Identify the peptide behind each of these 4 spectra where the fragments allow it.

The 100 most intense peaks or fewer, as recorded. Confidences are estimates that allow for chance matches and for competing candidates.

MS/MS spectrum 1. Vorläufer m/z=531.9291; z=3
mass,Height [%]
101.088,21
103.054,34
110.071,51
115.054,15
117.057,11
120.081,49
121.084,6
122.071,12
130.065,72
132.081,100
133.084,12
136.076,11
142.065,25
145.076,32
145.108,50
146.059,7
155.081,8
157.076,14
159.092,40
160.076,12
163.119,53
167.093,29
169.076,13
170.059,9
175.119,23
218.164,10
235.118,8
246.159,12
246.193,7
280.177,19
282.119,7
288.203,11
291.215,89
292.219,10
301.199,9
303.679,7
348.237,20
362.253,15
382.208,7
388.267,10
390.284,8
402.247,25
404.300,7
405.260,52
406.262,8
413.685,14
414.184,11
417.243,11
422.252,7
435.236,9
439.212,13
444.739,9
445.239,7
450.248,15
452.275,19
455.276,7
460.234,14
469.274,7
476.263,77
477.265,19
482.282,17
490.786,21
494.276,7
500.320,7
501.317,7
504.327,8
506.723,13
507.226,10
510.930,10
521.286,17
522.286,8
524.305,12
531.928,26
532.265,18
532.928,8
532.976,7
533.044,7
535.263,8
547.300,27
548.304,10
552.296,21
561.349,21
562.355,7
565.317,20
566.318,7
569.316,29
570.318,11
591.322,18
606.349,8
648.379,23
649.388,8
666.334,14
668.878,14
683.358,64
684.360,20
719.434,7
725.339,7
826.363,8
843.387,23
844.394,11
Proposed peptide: (itraq4)-TFTAWC(cam)NSH(cam)LR 90%
Annotation: 476.263 b3-H2O, 683.358 y5, 110.071 imm H, 145.108 cleaved tag, 120.081 imm F, 159.092 imm W, 569.316 y4, 547.300 b4-H2O, 531.928 p+++, 843.387 y6, 175.119 y1, 552.296 y4-NH3, 565.317 b4, 684.360 y5 isotope, 477.265 b3-H2O isotope, 532.265 p+++ isotope, 482.282 y3, 413.685 y6-NH3++, 666.334 y5-NH3, 506.723 y7-NH3++, 246.159 b1, 844.394 y6 isotope, 570.318 y4 isotope, 288.203 y2, 414.184 y6-NH3++ isotope, 218.164 a1, 507.226 y7-NH3++ isotope, 548.304 b4-H2O isotope, 826.363 y6-NH3, 494.276 b3, 566.318 b4 isotope, 121.084 imm F isotope

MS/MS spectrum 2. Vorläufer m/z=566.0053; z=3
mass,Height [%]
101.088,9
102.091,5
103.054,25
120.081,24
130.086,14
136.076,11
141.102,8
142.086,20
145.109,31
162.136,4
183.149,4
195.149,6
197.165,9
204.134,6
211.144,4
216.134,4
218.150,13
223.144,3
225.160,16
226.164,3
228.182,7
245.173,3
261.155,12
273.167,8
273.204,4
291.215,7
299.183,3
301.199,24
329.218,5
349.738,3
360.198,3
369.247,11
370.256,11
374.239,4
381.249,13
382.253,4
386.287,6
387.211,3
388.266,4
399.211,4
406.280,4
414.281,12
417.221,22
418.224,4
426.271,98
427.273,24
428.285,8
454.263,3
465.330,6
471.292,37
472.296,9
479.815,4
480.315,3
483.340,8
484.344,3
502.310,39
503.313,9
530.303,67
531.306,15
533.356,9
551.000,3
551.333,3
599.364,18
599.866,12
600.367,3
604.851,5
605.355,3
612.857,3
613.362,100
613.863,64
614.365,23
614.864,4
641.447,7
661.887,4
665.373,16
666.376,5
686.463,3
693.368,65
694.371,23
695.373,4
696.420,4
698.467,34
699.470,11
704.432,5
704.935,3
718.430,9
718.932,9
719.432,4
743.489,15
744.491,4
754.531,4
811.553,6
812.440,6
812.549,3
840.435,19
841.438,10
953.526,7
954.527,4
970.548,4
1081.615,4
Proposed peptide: (itraq4)-QSGLYFIK(glut)PLK(itraq4) 90%
Annotation: 530.303 b4, 693.368 b5, 502.310 a4, 145.109 cleaved tag, 120.081 imm F, 694.371 b5 isotope, 417.221 b3, 840.435 b6, 665.373 a5, 531.306 b4 isotope, 136.076 imm Y, 841.438 b6 isotope, 503.313 a4 isotope, 273.167 b1, 483.340 y3-H2O, 291.215 y1, 953.526 b7, 812.440 a6, 386.287 y2-H2O, 666.376 a5 isotope, 273.204 y1-H2O, 695.373 b5 2nd isotope, 954.527 b7 isotope, 399.211 b3-H2O, 418.224 b3 isotope, 484.344 y3-H2O isotope, 245.173 a1, 360.198 b2

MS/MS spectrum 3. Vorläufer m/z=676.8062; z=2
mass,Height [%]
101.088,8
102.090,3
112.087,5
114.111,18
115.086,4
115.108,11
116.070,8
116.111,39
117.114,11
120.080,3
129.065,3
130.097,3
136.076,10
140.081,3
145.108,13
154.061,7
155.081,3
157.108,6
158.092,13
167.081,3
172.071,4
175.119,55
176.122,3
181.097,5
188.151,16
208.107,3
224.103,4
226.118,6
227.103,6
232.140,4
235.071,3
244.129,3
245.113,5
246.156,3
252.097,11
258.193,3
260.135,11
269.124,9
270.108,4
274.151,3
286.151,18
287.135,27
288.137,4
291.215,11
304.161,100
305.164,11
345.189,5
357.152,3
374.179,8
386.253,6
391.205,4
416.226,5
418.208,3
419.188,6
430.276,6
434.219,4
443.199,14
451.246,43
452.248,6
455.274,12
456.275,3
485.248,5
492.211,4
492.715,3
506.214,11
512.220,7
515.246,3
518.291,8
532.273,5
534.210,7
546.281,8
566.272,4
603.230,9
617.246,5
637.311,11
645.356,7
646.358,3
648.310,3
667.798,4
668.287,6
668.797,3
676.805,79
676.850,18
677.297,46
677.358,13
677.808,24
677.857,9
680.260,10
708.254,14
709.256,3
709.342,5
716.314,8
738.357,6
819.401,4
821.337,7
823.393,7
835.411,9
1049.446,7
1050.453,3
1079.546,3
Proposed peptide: (itraq4)-DNC(cam)C(pam)ILDER 90%
Annotation: 304.161 y2, 676.805 p++, 175.119 y1, 116.111 reporter, 287.135 y2-NH3, 286.151 y2-H2O, 114.111 reporter, 708.254 b4, 158.092 y1-NH3, 145.108 cleaved tag, 117.114 reporter, 260.135 b1, 115.108 reporter, 305.164 y2 isotope, 506.214 a3, 680.260 a4, 374.179 b2, 1049.446 b7, 821.337 b5, 645.356 y5, 534.210 b3, 157.108 y1-H2O, 668.287 p-NH3++, 419.188 y3, 532.273 y4, 112.087 imm R-NH3, 232.140 a1, 819.401 y6, 667.798 p-H2O++, 288.137 internal C(pam)I, 646.358 y5 isotope, 515.246 y4-NH3, 709.256 b4 isotope, 1050.453 b7 isotope, 357.152 b2-NH3, 176.122 y1 isotope

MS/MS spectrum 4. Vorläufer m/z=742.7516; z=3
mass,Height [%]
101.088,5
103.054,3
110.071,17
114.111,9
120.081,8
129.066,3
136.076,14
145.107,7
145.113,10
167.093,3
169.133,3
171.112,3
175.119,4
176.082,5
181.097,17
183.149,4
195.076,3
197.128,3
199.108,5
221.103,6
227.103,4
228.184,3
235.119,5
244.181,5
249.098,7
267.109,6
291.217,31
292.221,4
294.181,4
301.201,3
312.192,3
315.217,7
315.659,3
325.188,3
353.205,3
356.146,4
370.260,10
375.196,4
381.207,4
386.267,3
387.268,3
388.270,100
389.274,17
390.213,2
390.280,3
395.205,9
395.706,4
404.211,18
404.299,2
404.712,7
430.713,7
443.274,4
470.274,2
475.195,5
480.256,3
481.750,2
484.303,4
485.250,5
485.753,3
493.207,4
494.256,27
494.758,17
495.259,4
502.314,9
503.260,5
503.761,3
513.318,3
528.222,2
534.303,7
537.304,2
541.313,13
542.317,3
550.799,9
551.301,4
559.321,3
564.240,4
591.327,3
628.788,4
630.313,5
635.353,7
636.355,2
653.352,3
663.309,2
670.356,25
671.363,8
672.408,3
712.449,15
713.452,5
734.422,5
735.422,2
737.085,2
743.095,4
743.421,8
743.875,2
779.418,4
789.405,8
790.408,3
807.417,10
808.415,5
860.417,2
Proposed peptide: (itraq4)-VAPEEHPT(-h2o)LLTEAPLNPK(itraq4) 50%; or (itraq4)-VAPEEHPTLLTE(-h2o)APLNPK(itraq4) 30%
Annotation for the first candidate: 388.270 y2, 291.217 y1, 494.256 b8++, 670.356 b5, 404.211 b6++, 389.274 y2 isotope, 181.097 internal PT(-h2o), 494.758 b8++ isotope, 110.071 imm H, 712.449 y5, 541.313 b4, 807.417 b6, 370.260 y2-H2O, 502.314 y3, 550.799 b9++, 395.205 b6-H2O++, 114.111 reporter, 671.363 b5 isotope, 789.405 b6-H2O, 404.712 b6++ isotope, 249.098 internal EH-H2O, 315.217 b2, 267.109 internal EH, 713.452 y5 isotope, 235.119 internal HP, 808.415 b6 isotope, 485.250 b8-H2O++, 244.181 b1, 199.108 internal PE-CO, 779.418 a6, 227.103 internal PE, 356.146 internal PEE, 495.259 b8++ 2nd isotope, 294.181 internal PT(-h2o)L, 493.207 internal PEEH, 484.303 y3-H2O, 292.221 y1 isotope, 551.301 b9++ isotope, 395.706 b6-H2O++ isotope, 790.408 b6-H2O isotope, 325.188 internal PLN, 485.753 b8-H2O++ isotope, 197.128 internal T(-h2o)L, 390.280 y2 2nd isotope, 513.318 a4, 169.133 internal T(-h2o)L-CO, 542.317 b4 isotope, 737.085 p-NH3+++

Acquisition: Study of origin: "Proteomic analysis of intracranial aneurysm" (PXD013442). The specimen is from Homo sapiens. Sample details: material: brain vessel tissue; groups in itraq mix: control and three intracranial aneurysm subgroups (pooled). Peptides were produced with trypsin as the protease. The fragmentation method was HCD, and the measurements were made on LTQ Orbitrap.